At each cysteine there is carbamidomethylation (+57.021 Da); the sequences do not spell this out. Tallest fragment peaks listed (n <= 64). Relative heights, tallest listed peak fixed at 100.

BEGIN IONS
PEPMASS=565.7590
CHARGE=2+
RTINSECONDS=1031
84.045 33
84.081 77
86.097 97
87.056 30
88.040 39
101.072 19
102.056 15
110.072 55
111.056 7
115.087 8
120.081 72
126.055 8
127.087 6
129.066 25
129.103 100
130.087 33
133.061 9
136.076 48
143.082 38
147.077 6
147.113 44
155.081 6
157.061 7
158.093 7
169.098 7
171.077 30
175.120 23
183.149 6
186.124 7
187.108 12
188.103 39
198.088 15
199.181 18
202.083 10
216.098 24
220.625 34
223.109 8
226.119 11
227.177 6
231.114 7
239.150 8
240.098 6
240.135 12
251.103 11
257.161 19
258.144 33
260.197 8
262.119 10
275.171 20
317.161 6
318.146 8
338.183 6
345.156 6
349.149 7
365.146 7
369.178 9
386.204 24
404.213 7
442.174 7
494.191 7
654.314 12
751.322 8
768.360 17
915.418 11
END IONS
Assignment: NTFNSYEQK [99%]
Mods: none
Elemental formula: C49H71N13O18
Calculated monoisotopic mass: 1129.5040 Da
Backbone bonds with an ion: 6 of 8
Source protein: HECT-type E3 ubiquitin transferase (PF3D7_0826100, Q8IB94)
Neutral mass: 1129.503 Da
Explained peaks: 129.10 = y1-H2O; 84.08 = immonium K-NH3; 120.08 = immonium F; 136.08 = immonium Y; 147.11 = y1; 188.10 = a2; 258.14 = y2-NH3; 84.05 = immonium E-H2O; 130.09 = y1-NH3; 87.06 = a1; 216.10 = b2; 386.20 = y3-H2O; 275.17 = y2; 101.07 = immonium Q; 257.16 = y2-H2O; 768.36 = y6; 198.09 = b2-H2O; 102.06 = immonium E; 654.31 = y5; 915.42 = y7; 751.32 = y6-NH3; 494.19 = internal-NSYE; 349.15 = internal-FNS; 365.15 = internal-NSY; 404.21 = y3; 345.16 = b3-H2O

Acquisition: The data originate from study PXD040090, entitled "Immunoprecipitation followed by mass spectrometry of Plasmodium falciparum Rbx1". Sample species: Plasmodium falciparum 3D7. Conditions of this sample: genotype: episomal PfRbx1-myc expression; treatment: Myc-Trap immunoprecipitation; extract: anti-Myc immunoprecipitate eluate. For digestion, trypsin was used. The mass spectrometer used was Q Exactive HF, with HCD as the fragmentation method.